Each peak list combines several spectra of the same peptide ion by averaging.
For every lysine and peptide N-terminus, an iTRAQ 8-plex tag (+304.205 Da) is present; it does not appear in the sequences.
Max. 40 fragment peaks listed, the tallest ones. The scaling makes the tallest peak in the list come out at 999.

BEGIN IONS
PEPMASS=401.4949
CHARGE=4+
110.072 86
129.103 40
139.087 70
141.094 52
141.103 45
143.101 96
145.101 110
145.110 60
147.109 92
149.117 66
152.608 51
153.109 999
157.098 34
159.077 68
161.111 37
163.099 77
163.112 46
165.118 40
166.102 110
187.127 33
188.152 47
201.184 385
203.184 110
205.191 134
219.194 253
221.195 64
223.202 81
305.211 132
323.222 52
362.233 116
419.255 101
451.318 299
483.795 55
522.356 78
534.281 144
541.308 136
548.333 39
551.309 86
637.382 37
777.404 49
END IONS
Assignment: GGDKDAK - 0.99
Elemental formula: C48[13C]21H119N18[15N]3O21 | Theoretical neutral mass: 1601.9505 Da | Explained intensity: 24% | Protein: Ribosome-binding ATPase YchF (ychF, P0ABU2) | Residues: 153-159 | Species: Escherichia coli
Explained peaks:
- y1+, 451.318
- b3+, 534.281
- b5++, 541.308
- intact tag, 305.211
- b1+, 362.233
- b2+, 419.255
- y2+, 522.356
- b4++, 483.795
- y3+, 637.382

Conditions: Sample: Escherichia coli. Ion dissociation was performed by HCD.